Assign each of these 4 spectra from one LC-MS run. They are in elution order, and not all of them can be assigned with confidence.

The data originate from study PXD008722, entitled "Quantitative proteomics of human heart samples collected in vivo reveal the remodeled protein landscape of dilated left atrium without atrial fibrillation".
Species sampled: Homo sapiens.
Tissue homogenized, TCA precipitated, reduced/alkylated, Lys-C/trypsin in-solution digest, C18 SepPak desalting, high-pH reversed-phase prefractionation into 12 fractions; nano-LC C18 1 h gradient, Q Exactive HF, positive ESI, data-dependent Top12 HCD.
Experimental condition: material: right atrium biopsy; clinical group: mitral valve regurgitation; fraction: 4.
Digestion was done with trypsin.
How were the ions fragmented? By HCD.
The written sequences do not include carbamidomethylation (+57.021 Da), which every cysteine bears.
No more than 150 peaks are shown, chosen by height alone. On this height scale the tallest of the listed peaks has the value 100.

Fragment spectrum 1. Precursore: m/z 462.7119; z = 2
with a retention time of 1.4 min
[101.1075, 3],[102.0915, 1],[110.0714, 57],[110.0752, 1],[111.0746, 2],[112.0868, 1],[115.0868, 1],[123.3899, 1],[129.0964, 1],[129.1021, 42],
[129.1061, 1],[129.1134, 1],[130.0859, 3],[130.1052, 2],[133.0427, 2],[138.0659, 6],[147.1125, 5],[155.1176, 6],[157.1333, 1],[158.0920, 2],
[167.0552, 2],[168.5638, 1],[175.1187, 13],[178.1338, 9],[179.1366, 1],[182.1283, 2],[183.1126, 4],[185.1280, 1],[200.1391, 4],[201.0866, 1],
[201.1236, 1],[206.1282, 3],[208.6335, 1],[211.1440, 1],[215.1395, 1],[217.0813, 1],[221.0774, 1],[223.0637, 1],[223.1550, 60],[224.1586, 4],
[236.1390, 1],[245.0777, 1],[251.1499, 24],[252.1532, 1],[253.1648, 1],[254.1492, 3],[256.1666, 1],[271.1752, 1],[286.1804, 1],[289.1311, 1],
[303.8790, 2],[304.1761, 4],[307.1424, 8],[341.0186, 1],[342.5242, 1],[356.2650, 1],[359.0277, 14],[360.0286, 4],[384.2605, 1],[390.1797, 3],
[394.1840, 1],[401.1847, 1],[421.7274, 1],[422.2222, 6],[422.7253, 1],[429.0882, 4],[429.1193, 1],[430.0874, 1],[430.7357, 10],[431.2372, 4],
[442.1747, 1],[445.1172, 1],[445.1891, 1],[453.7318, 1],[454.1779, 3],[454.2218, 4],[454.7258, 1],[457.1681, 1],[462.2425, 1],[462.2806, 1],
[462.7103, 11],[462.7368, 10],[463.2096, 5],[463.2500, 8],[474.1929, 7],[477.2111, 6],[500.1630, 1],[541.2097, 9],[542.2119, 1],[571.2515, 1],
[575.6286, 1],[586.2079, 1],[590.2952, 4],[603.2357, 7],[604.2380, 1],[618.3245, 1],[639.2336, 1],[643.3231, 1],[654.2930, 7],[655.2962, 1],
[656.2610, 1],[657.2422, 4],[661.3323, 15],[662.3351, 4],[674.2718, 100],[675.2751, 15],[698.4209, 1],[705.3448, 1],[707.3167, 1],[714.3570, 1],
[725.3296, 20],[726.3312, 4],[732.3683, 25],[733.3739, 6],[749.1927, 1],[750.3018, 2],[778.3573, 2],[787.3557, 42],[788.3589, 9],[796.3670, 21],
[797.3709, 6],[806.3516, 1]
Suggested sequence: unassigned
A peptide near this m/z would explain some peaks: KAALSM[+15.9949]CK [z=2] - y1+ 147.1125, b2+ 200.1391, b3+ 271.1752, y2+ 307.1424, b4+ 384.2605, y3+ 454.1779, y4+ 541.2097, b6+ 618.3245, y5+ 654.2930, y6+ 725.3296, b7+ 778.3573, y7+ 796.3670

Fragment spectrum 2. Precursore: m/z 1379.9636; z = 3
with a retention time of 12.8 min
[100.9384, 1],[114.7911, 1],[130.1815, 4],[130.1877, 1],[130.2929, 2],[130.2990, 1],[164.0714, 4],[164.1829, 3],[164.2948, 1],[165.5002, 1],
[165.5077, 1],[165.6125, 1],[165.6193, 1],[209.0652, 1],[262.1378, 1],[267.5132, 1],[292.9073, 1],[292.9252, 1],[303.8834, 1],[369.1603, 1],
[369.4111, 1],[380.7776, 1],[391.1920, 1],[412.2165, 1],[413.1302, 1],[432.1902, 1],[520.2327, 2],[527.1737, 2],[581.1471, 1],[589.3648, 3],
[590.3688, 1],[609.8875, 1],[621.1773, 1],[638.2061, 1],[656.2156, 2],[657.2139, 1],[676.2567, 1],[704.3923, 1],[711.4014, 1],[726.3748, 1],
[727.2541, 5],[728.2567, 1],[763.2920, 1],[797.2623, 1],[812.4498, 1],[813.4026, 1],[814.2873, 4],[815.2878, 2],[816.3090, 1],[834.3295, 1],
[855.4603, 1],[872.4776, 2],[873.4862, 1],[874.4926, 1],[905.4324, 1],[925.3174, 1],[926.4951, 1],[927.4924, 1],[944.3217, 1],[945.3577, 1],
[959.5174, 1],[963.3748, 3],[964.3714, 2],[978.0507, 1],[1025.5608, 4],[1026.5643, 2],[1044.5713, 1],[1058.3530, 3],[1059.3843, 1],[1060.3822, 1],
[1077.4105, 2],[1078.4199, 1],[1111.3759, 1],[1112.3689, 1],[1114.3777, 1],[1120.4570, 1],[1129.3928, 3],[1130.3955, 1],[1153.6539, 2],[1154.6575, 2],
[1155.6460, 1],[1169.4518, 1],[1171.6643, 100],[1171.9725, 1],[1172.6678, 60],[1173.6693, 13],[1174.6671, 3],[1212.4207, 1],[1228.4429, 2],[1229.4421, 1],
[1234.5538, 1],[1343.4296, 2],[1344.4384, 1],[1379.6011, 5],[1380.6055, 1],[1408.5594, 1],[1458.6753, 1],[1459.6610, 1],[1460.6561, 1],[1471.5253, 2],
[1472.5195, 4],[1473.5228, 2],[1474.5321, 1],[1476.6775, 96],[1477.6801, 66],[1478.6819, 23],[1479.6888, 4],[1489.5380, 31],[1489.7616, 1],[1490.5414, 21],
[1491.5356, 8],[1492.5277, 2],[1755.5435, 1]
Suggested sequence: no confident match

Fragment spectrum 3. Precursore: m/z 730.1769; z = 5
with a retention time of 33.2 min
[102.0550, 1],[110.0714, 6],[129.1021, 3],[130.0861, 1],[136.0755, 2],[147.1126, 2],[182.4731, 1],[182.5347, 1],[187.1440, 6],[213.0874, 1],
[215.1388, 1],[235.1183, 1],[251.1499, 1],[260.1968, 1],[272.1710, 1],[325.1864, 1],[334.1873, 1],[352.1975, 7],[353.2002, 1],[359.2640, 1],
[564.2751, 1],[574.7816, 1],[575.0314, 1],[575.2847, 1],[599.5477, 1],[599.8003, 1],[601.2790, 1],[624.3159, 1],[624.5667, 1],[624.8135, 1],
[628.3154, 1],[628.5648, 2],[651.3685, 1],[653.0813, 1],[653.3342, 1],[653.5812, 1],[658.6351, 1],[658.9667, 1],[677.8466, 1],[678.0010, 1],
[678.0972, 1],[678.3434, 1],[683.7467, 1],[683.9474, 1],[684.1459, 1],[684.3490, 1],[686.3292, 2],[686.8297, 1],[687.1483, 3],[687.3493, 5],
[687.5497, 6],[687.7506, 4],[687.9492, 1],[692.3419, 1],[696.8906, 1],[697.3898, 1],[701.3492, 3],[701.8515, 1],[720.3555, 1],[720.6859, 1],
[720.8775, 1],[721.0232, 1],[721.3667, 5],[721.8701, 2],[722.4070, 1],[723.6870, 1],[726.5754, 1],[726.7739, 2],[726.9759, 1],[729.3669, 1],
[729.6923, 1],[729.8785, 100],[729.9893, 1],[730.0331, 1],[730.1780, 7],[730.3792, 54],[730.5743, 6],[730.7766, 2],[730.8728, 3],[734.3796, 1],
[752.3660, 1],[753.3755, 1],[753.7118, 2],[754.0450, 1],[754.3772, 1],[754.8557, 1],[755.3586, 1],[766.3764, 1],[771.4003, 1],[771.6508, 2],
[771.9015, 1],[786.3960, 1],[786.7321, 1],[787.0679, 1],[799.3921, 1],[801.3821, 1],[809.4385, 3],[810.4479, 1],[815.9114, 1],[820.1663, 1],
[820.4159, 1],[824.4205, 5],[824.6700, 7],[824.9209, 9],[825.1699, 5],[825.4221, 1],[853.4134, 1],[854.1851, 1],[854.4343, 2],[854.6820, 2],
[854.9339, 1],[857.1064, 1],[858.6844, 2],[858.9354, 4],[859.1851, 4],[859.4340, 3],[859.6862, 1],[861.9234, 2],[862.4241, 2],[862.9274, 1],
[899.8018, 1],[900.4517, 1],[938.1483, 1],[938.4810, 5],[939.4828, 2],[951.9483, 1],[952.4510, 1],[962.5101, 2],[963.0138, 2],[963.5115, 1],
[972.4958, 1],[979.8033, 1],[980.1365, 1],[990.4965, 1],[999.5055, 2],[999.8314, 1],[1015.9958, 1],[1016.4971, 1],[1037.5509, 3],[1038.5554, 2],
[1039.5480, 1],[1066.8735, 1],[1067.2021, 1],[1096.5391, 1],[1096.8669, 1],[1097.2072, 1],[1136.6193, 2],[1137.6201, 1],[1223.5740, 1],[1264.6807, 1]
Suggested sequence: no reliable match

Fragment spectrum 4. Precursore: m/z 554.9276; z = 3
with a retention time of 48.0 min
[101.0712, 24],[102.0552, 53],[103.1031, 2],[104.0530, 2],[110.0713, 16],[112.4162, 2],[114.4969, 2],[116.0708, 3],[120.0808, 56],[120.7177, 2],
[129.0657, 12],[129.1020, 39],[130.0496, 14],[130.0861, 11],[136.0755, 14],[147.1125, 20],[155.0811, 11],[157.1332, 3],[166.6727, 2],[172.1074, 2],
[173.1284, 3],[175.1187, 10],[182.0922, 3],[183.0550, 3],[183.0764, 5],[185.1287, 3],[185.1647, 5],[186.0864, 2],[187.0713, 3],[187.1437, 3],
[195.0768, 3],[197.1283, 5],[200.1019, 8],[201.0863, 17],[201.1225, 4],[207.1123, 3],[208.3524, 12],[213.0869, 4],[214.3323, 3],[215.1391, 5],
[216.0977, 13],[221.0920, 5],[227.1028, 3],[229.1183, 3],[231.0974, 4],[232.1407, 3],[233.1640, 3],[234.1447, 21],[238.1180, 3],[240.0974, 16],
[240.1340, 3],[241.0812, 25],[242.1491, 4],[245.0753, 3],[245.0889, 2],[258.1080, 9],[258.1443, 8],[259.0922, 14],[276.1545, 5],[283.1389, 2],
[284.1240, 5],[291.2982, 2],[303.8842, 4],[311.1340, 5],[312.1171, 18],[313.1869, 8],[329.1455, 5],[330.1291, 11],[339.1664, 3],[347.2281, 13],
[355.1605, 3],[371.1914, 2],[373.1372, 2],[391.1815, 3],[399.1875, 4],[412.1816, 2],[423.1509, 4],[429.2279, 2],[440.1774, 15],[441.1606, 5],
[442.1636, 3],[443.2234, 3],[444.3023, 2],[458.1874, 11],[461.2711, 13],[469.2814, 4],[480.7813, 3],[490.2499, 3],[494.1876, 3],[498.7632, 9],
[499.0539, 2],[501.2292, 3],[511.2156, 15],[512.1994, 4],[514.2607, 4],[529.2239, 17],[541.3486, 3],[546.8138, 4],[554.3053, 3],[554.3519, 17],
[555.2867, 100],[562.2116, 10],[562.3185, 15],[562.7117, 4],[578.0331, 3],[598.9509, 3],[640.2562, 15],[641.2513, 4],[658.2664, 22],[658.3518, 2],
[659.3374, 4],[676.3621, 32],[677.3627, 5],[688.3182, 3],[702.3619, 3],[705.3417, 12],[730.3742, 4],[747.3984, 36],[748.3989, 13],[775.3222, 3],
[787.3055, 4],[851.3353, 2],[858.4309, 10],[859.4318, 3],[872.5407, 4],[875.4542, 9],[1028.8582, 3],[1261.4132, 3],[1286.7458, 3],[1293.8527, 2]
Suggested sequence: unassigned